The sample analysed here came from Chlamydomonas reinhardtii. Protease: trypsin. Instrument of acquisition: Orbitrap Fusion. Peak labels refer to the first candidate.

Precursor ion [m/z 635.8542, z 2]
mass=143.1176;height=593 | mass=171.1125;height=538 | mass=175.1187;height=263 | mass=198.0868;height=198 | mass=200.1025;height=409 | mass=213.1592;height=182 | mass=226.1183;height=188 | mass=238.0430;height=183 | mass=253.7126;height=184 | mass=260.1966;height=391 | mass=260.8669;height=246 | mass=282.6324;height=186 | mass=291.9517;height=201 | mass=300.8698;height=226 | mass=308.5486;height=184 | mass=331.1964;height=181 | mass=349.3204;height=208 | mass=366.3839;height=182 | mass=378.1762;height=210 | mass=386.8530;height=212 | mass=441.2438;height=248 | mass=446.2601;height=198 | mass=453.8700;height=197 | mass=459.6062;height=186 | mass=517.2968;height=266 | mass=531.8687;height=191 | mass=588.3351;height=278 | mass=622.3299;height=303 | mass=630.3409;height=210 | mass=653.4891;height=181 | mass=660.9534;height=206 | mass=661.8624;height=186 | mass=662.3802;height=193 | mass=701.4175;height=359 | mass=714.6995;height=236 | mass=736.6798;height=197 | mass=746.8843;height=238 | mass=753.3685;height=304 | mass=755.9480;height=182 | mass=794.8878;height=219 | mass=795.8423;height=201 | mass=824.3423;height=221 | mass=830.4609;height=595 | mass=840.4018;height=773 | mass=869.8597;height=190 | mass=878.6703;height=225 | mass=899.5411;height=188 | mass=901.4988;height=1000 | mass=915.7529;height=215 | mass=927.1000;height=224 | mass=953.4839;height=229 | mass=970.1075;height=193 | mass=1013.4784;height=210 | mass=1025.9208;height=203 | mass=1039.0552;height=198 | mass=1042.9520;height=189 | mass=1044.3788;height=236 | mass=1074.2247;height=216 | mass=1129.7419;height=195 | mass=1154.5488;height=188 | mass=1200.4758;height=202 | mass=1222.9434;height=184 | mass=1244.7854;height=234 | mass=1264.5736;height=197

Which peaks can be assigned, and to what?
260.1966 y2, 446.2601 y4, 517.2968 y5, 588.3351 y6, 701.4175 y7, 830.4609 y8, 901.4988 y9, 171.1125 b2, 441.2438 b5, 143.1176 a2

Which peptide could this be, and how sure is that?
AVAQAELAAADLK
Estimated confidence: very high

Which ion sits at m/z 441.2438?
For m/z 441.2438, the assignment is b5: the first 5 residues (AVAQA), charge 1+.